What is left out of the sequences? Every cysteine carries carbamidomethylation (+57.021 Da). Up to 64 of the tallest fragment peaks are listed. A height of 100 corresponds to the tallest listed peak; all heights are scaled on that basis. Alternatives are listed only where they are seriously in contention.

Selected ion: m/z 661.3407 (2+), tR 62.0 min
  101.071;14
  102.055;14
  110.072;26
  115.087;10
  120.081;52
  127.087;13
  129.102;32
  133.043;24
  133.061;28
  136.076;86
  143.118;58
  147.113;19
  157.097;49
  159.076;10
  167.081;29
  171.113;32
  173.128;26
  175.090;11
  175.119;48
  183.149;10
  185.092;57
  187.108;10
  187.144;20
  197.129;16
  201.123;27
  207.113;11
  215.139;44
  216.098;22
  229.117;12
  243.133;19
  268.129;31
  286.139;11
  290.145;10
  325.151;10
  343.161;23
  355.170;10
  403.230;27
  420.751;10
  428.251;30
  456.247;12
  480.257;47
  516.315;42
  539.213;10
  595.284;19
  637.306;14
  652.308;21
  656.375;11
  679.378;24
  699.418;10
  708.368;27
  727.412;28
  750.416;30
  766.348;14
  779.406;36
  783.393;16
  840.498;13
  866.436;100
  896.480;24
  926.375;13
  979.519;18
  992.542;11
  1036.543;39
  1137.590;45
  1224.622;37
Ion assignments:
mz,ion
136.076,immonium Y
143.118,internal GL-28
157.097,a2
159.076,internal TG
167.081,b2-18
171.113,internal GL
173.128,internal LS-28
175.119,y1
185.092,b2
201.123,internal LS
229.117,internal LD
268.129,b3-18
286.139,b3
325.151,b4-18
343.161,b4
428.251,a5
456.247,b5
480.257,y4
595.284,y5
708.368,y6
779.406,y7
866.436,y8
979.519,y9
1036.543,y10
1137.590,y11
1224.622,y12
Candidate: PSTGLSALDYAAR, 0.99
PTMs: none
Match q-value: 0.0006
From protein: Ankyrin repeat protein 1 (GL50803_0016532, A0A644FAC6)
Residues whose order the peaks leave open: Y10-A12

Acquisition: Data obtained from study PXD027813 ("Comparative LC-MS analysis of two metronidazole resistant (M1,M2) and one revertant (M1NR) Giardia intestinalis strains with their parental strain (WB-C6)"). The specimen is from Giardia lamblia ATCC 50803. Trophozoites grown to 80% confluence in TYI-S-33, PBS-washed pellets lysed in octyl glucopyranoside/6 M urea, reduced, alkylated, on-filter trypsin digest; label-free 150 min C18 reversed-phase gradient on Q Exactive Plus Orbitrap. Recorded for this sample: material: trophozoite cells; medium: TYI-S-33; strain: WB-C6; genotype: parental, metronidazole sensitive. Digestion enzyme: trypsin. The spectra come from Q Exactive Plus, and fragmentation was by HCD.